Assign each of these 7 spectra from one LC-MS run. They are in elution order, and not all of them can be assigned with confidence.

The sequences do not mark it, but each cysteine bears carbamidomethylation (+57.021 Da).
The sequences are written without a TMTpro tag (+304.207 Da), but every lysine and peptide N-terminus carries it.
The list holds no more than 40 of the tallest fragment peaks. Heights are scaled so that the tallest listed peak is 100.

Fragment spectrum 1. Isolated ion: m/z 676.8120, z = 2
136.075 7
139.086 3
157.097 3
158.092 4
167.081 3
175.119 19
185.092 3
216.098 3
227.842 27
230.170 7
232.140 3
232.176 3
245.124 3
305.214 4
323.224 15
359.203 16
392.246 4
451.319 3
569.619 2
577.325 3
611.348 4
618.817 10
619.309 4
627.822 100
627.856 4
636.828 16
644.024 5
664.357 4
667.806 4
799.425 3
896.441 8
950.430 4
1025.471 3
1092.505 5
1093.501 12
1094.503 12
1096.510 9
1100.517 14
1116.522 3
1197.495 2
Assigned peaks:
| m/z | ion |
|---|---|
| 175.119 | y1 +R |
| 359.203 | y3 +PS |
| 392.246 | b1 +S |
| 577.325 | b3 +GQ |
| 664.357 | b4 +S |
| 158.092 | y1-NH3 |
| 245.124 | y2-NH3 |
| 896.441 | b6-H3PO4 |
| 627.822 | prec-H3PO4++ |
| 667.806 | prec-H2O++ |
| 157.097 | internal PS-CO |
| 167.081 | internal PS-H2O |
| 185.092 | internal PS |
| 216.098 | internal QS |
| 136.075 | imm(Y) |
| 305.214 | whole tag |
Candidate: SGQSYS[+79.9663]PSR (prob. 98%)
Modifications: phosphorylation on S6 | Elemental formula: C47[13C]7H87N14[15N]2O22P | Share of listed intensity explained: 52%

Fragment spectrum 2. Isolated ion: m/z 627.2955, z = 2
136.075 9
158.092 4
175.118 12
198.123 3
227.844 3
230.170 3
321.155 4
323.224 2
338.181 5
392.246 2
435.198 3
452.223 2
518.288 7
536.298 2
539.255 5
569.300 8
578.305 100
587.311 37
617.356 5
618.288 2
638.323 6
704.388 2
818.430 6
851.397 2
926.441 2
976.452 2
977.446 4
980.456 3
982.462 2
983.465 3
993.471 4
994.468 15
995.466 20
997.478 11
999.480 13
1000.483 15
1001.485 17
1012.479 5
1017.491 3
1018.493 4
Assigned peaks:
| m/z | ion |
|---|---|
| 175.118 | y1 +R |
| 338.181 | y2 +Y |
| 452.223 | y3 +N |
| 539.255 | y4 +S |
| 638.323 | y5 +V |
| 392.246 | b1 +S |
| 158.092 | y1-NH3 |
| 321.155 | y2-NH3 |
| 435.198 | y3-NH3 |
| 518.288 | b3-H3PO4 |
| 617.356 | b4-H3PO4 |
| 704.388 | b5-H3PO4 |
| 818.430 | b6-H3PO4 |
| 578.305 | prec-H3PO4++ |
| 618.288 | prec-H2O++ |
| 136.075 | imm(Y) |
Candidate: SGS[+79.9663]VSNYR (prob. 95%)
Modifications: phosphorylation on S3 | Elemental formula: C43[13C]7H82N13[15N]2O20P | Share of listed intensity explained: 49%

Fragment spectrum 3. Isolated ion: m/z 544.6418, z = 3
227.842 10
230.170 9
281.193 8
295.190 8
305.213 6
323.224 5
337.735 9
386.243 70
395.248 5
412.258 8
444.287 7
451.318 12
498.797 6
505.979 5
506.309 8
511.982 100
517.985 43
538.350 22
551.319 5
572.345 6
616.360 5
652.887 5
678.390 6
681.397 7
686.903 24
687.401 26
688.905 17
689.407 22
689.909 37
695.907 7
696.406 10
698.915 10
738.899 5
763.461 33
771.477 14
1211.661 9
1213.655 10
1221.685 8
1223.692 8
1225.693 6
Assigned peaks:
| m/z | ion |
|---|---|
| 451.318 | y1 +K |
| 538.350 | y2 +S |
| 763.461 | y4 +PQ |
| 295.190 | b2++ +RQ |
| 572.345 | b2-NH3 |
| 771.477 | b4-H3PO4 |
| 386.243 | b4-H3PO4++ |
| 498.797 | b6-H3PO4++ |
| 511.982 | prec-H3PO4+++ |
| 305.213 | whole tag |
Candidate: RQLS[+79.9663]PQSK (prob. 99%)
Modifications: phosphorylation on S4 | Elemental formula: C55[13C]14H121N16[15N]4O22P | Share of listed intensity explained: 45%

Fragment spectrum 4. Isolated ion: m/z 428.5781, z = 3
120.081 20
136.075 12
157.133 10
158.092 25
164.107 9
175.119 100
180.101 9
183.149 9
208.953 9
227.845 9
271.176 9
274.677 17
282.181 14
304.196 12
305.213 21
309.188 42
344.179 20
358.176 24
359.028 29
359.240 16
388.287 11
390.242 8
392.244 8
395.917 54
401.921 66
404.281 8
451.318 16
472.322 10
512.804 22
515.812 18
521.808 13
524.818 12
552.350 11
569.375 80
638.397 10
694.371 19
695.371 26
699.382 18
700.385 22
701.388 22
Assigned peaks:
| m/z | ion |
|---|---|
| 175.119 | y1 +R |
| 359.240 | y3 +AI |
| 472.322 | y4 +L |
| 569.375 | y5 +P |
| 392.244 | b1 +S |
| 274.677 | b2++ +R |
| 358.176 | b3++ +S[+79.9663] |
| 158.092 | y1-NH3 |
| 271.176 | y2-NH3 |
| 552.350 | y5-NH3 |
| 638.397 | y6-H3PO4 |
| 309.188 | b3-H3PO4++ |
| 395.917 | prec-H3PO4+++ |
| 282.181 | internal PLA |
| 305.213 | whole tag |
Candidate: SRS[+79.9663]PLAIR (prob. 99%)
Modifications: phosphorylation on S3 | Elemental formula: C46[13C]7H96N15[15N]2O17P | Share of listed intensity explained: 51%

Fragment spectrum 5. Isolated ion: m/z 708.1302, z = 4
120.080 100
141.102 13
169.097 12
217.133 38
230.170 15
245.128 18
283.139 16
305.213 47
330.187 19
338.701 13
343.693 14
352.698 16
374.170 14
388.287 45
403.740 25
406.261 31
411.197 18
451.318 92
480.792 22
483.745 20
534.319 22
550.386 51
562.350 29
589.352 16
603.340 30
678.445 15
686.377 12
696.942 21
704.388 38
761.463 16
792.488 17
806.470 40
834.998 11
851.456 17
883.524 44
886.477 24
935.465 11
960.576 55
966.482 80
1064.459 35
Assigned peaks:
| m/z | ion |
|---|---|
| 451.318 | y1 +K |
| 550.386 | y2 +V |
| 678.445 | y3 +Q |
| 792.488 | y4 +N |
| 960.576 | y6 +PA |
| 480.792 | y6++ |
| 696.942 | y7++ +K |
| 761.463 | y8++ +E |
| 834.998 | y9++ +F |
| 883.524 | y10++ +P |
| 589.352 | y10+++ |
| 406.261 | b1 +T |
| 534.319 | b2 +Q |
| 1064.459 | b6 |
| 935.465 | b10++ |
| 603.340 | b3-H3PO4 |
| 704.388 | b4-H3PO4 |
| 851.456 | b5-H3PO4 |
| 966.482 | b6-H3PO4 |
| 886.477 | b10-H3PO4++ |
| 141.102 | internal PA-CO |
| 169.097 | internal PA |
| 217.133 | internal PF-CO |
| 245.128 | internal PF |
| 283.139 | internal PAN |
| 374.170 | internal PFE |
| 411.197 | internal PANQ |
| 562.350 | internal EK |
| 806.470 | internal PFEK |
| 120.080 | imm(F) |
| 305.213 | whole tag |
Candidate: TQS[+79.9663]TFDPFEKPANQVK (prob. 85%); alternatively TQST[+79.9663]FDPFEKPANQVK (prob. 10%)
Positional isomers that this scan does not fully resolve.
Modifications: phosphorylation on S3 | Elemental formula: C106[13C]21H201N24[15N]6O39P | Share of listed intensity explained: 85%

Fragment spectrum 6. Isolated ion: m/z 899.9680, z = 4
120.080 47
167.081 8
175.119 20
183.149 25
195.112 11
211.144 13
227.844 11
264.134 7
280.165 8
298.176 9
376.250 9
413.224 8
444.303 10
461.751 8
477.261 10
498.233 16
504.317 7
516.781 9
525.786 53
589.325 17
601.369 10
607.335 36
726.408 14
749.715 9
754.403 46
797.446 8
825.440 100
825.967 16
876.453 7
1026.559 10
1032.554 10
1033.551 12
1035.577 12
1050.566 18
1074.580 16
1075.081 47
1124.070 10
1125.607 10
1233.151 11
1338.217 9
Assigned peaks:
| m/z | ion |
|---|---|
| 175.119 | y1 +R |
| 444.303 | y3 +LR |
| 280.165 | y4++ +D |
| 477.261 | y8++ |
| 1050.566 | y9 +P |
| 525.786 | y9++ |
| 825.967 | y15++ |
| 376.250 | b1 +A |
| 607.335 | b4 +SGS |
| 754.403 | b5 +F |
| 825.440 | b6 +A |
| 1035.577 | b8 +PI |
| 1032.554 | y9-H2O |
| 516.781 | y9-H2O++ |
| 1074.580 | y20-H3PO4++ |
| 589.325 | b4-H2O |
| 726.408 | a5 |
| 797.446 | a6 |
| 183.149 | internal PI-CO |
| 195.112 | internal PP |
| 211.144 | internal PI |
| 298.176 | internal PIS |
| 504.317 | internal PPPLV |
| 601.369 | internal PPPPLV |
| 120.080 | imm(F) |
| 1033.551 | y9-H2O isotope |
Candidate: ASGSFAPISQTPPSFS[+79.9663]PPPPLVPPAPEDLRR (prob. 70%); alternatively ASGSFAPISQTPPS[+79.9663]FSPPPPLVPPAPEDLRR (prob. 15%)
Positional isomers that this scan does not fully resolve.

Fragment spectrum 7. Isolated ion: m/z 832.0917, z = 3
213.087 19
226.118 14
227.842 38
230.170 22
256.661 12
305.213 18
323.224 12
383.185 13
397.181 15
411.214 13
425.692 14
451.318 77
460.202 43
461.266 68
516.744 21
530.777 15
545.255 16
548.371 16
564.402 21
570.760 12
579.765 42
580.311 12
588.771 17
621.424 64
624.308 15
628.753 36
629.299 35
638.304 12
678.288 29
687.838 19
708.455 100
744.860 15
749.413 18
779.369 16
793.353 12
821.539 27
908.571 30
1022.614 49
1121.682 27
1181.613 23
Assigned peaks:
| m/z | ion |
|---|---|
| 451.318 | y1 +K |
| 564.402 | y2 +L |
| 621.424 | y3 +G |
| 708.455 | y4 +S |
| 821.539 | y5 +L |
| 908.571 | y6 +S |
| 1022.614 | y7 +N |
| 1121.682 | y8 +V |
| 793.353 | b4 |
| 397.181 | b4++ |
| 425.692 | b5++ +G |
| 461.266 | b2-H3PO4 |
| 460.202 | b6-H3PO4++ |
| 516.744 | b7-H3PO4++ |
| 545.255 | b8-H3PO4++ |
| 588.771 | b9-H3PO4++ |
| 628.753 | b9-H2O++ |
| 638.304 | b10-H3PO4++ |
| 678.288 | b10-H2O++ |
| 687.838 | b11-H3PO4++ |
| 744.860 | b12-H3PO4++ |
| 305.213 | whole tag |
Candidate: SS[+79.9663]PHGS[+79.9663]LGSVVNSLSGLK (prob. 65%); alternatively S[+79.9663]SPHGS[+79.9663]LGSVVNSLSGLK (prob. 35%)
Positional isomers that this scan does not fully resolve.

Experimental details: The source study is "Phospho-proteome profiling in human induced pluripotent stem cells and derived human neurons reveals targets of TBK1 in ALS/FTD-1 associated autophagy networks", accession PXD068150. Species sampled: Homo sapiens. Cell pellets lysed in guanidine HCl, reduced, alkylated, LysC/trypsin digested, TMTpro 18-plex labelled and pooled; TiO2 phosphopeptide enrichment with flow-through kept; high-pH reversed-phase fractionation; Orbitrap LC-MS/MS with HCD MS2. Digested with trypsin. Ions fragmented via HCD.